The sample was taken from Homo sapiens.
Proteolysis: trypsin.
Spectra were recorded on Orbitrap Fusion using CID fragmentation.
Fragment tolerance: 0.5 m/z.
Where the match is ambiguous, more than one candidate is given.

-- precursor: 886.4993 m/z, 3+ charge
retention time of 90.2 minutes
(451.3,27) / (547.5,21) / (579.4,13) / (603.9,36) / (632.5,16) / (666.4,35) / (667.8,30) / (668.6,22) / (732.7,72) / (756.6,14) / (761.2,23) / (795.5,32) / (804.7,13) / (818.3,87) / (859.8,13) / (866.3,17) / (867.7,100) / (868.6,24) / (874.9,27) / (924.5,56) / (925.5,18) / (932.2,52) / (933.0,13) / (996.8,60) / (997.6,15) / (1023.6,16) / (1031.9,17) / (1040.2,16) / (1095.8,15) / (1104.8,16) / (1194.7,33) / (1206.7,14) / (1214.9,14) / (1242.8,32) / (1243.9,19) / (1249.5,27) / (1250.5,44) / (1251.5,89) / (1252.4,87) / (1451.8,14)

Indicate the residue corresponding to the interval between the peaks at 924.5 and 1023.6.
Taking the difference yields 99.1, in agreement with valine (V), residue mass 99.1.

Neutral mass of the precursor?
2656.476 Da, the result of (m/z minus 1.00728) times 3.

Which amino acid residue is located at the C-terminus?
Lysine (K)

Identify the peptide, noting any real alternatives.
(+304.21)-K(+304.21)VEQLGAEGNVEESQK(+304.21) (99%)

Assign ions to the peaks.
451.3 y1
547.5 b4(2+)
579.4 y2
603.9 b5(2+)
632.5 b6(2+)
666.4 y3
732.7 b8(2+)
761.2 b9(2+)
795.5 y4
818.3 b10(2+)
867.7 b11(2+)
924.5 y5
925.5 y5 13C
932.2 b12(2+)
996.8 b13(2+)
1023.6 y6
1040.2 b14(2+)
1194.7 y8
1206.7 b5
1451.8 y11

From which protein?
Putative RNA-binding protein Luc7-like 2 (LUC7L2, Q9Y383), residues 139 to 154.

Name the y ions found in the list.
y1, y2, y3, y4, y5, y6, y8 and y11.

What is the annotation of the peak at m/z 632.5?
It is b6(2+) at m/z 632.5: the first 6 residues (KVEQLG), charge 2+.

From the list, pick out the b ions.
b4, b5, b6, b8, b9, b10, b11, b12, b13 and b14.